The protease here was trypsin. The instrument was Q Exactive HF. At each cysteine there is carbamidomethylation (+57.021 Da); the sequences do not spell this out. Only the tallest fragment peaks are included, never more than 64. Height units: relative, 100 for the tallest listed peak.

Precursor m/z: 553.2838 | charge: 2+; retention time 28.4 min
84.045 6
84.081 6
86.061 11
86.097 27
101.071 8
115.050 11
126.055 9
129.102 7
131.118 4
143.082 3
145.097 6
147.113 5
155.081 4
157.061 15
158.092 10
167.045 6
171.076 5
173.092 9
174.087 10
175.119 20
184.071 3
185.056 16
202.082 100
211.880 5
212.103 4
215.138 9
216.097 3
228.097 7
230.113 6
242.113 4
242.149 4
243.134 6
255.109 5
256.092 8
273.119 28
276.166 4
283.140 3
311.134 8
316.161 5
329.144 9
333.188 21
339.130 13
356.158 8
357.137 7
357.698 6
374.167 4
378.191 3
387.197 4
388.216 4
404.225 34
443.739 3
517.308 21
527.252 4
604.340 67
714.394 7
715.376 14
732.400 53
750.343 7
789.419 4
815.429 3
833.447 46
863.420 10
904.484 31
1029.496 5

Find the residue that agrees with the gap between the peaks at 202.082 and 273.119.
Gap of 71.037 observed, consistent with residue mass 71.037 for alanine (A).

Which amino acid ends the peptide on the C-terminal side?
Arginine (R)

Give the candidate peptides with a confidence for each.
  SNATQSLAGTR (99%)

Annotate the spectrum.
84.045	imm Q-NH3
86.097	imm L/I
101.071	imm Q
145.097	internal AT-CO
155.081	internal AT-H2O
158.092	y1-NH3
173.092	internal AT
174.087	a2
175.119	y1
184.071	b2-H2O
185.056	b2-NH3
202.082	b2
212.103	internal TQ-H2O
216.097	internal QS
230.113	internal TQ
242.149	internal LAG
255.109	b3-H2O
256.092	b3-NH3
273.119	b3
276.166	y2
316.161	y3-NH3
333.188	y3
356.158	b4-H2O
357.137	b4-NH3
357.698	y7-H2O++
374.167	b4
387.197	y4-NH3
404.225	y4
443.739	y9-H2O++
517.308	y5
604.340	y6
714.394	y7-H2O
715.376	y7-NH3
732.400	y7
815.429	y8-H2O
833.447	y8
904.484	y9

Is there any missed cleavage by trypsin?
Zero.

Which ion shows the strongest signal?
m/z: 202.082 | Ion: b2 | Description: the first 2 residues (SN), charge 1+

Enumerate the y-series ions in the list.
y1, y2, y3, y4, y5, y6, y7, y8 and y9.